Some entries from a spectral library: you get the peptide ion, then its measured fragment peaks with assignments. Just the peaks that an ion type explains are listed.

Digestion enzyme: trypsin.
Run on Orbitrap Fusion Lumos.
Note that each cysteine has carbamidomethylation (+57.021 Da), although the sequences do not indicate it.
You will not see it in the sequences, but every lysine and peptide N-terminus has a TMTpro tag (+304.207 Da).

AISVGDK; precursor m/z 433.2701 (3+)
272.123: 2 (VGD internal)
283.676: 5 (y(2)++)
305.214: 20 (cleaved tag)
348.256: 9 (a(1))
376.251: 77 (b(1))
451.320: 77 (y(1))
461.342: 7 (a(2))
489.335: 61 (b(2))
548.371: 8 (a(3))
558.356: 86 (b(3)-H2O)
566.346: 29 (y(2))
576.367: 100 (b(3))
623.367: 81 (y(3))
657.425: 4 (b(4)-H2O)
675.439: 3 (b(4))
722.433: 3 (y(4))
732.455: 3 (b(5))
Est. probability: 0.98

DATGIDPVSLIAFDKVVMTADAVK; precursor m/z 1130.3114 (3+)
305.214: 9 (cleaved tag)
420.240: 30 (b(1))
451.319: 53 (y(1))
491.277: 13 (b(2))
550.386: 9 (y(2))
592.324: 17 (b(3))
621.424: 31 (y(3))
649.347: 16 (b(4))
734.436: 7 (a(5))
736.450: 18 (y(4))
762.428: 27 (b(5))
807.487: 14 (y(5))
835.510: 8 (y(10)++)
836.007: 10 (y(10)++ isotope)
877.455: 100 (b(6))
908.534: 17 (y(6))
966.552: 7 (y(12)++)
1039.576: 23 (y(7))
1073.577: 12 (b(8))
1076.602: 5 (b(15)++)
1126.147: 12 (b(16)++)
1138.643: 17 (y(8))
1237.708: 7 (y(9))
1256.727: 13 (y(18)++)
1257.239: 27 (y(18)++ isotope)
1386.785: 6 (b(11))
1457.815: 6 (b(12))
1458.822: 7 (b(12) isotope)
Est. probability: 0.99

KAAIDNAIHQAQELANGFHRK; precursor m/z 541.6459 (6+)
110.071: 28 (Imm-H)
120.081: 66 (Imm-F)
266.124: 15 (HQ internal)
305.214: 14 (cleaved tag)
369.263: 11 (b(1)++)
404.780: 23 (b(2)++)
440.298: 80 (b(3)++)
451.321: 27 (y(1))
474.788: 86 (y(5)++)
496.841: 29 (b(4)++)
514.979: 45 (b(9)+++)
554.354: 60 (b(5)++)
557.665: 86 (b(10)+++)
581.345: 78 (b(11)+++)
611.375: 39 (b(6)++)
624.031: 61 (b(12)+++)
646.894: 100 (b(7)++)
667.045: 76 (b(13)+++)
703.437: 86 (b(8)++)
771.966: 17 (b(9)++)
835.992: 4 (b(10)++)
Est. probability: 0.99

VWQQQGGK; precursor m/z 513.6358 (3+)
159.092: 16 (Imm-W)
254.674: 4 (y(2)++)
257.124: 3 (QQ internal)
305.214: 16 (cleaved tag)
315.145: 4 (WQ internal)
376.288: 21 (a(1))
404.283: 100 (b(1))
451.320: 16 (y(1))
508.341: 17 (y(2))
562.367: 6 (a(2))
565.363: 58 (y(3))
590.362: 37 (b(2))
675.410: 2 (y(4)-H2O)
676.395: 12 (y(4)-NH3)
690.425: 6 (a(3))
693.421: 11 (y(4))
718.420: 22 (b(3))
804.455: 3 (y(5)-NH3)
818.482: 1 (a(4))
821.480: 1 (y(5))
846.477: 4 (b(4))
Est. probability: 0.99